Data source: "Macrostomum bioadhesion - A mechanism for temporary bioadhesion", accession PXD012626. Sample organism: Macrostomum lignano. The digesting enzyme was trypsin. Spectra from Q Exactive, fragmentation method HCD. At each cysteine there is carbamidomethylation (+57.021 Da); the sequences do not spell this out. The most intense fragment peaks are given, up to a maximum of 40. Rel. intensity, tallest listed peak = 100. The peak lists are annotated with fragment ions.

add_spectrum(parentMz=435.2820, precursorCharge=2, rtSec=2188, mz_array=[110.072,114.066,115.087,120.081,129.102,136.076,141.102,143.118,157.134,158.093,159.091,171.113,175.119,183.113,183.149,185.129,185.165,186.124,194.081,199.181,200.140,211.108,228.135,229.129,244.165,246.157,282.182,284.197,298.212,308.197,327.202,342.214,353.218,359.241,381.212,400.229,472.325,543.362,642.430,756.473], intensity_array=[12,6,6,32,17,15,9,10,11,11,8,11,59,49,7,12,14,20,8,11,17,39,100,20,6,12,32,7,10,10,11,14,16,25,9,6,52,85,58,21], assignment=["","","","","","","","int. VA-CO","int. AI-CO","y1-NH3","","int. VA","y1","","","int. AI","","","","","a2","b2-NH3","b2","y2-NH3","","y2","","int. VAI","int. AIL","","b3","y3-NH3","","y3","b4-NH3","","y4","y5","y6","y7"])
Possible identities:
#1 LNVAILAR - 0.99
Molecular formula: C39H72N12O10
Calculated mass: 868.5494 Da
Error: +0.0 ppm
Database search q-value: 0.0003
Measured neutral mass: 868.549 Da
Order not fixed by the main ion series: none